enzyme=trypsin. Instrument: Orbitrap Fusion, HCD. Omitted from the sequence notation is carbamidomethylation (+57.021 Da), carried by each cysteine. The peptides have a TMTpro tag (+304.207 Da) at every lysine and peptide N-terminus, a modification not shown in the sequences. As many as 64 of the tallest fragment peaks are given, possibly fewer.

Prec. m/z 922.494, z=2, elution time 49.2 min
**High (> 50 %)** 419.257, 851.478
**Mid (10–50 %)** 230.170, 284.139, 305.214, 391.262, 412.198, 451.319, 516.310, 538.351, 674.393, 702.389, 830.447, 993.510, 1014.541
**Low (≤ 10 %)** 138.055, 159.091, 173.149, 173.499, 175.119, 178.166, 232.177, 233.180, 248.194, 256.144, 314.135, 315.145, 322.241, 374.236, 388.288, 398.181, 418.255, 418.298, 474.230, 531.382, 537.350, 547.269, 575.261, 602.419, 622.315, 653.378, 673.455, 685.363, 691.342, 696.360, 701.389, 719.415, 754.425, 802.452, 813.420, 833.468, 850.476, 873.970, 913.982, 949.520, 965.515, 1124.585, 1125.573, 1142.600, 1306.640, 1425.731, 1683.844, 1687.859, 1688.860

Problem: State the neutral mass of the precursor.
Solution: Using (m/z − 1.00728) × 2, the mass is 1842.973 Da.

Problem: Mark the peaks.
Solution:
451.319,y1+
538.351,y2+
653.378,y3+
754.425,y4+
851.478,y5+
1014.541,y6+
1142.600,y7+
1425.731,y9+
419.257,b1+
516.310,b2+
702.389,b3+
830.447,b4+
993.510,b5+
1306.640,b8+
833.468,y5-H2O+
1124.585,y7-H2O+
1125.573,y7-NH3+
685.363,b3-NH3+
813.420,b4-NH3+
391.262,a1+
674.393,a3+
802.452,a4+
965.515,a5+
913.982,precursor-NH3++
256.144,internal PW-CO
284.139,internal PW
314.135,internal PTD
315.145,internal WQ
412.198,internal PWQ
575.261,internal PWQY
159.091,imm W
305.214,intact tag

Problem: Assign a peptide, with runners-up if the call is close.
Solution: NPWQYPTDSK
P(correct): 0.99
Other possibilities: none

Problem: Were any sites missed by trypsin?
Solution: No missed cleavages.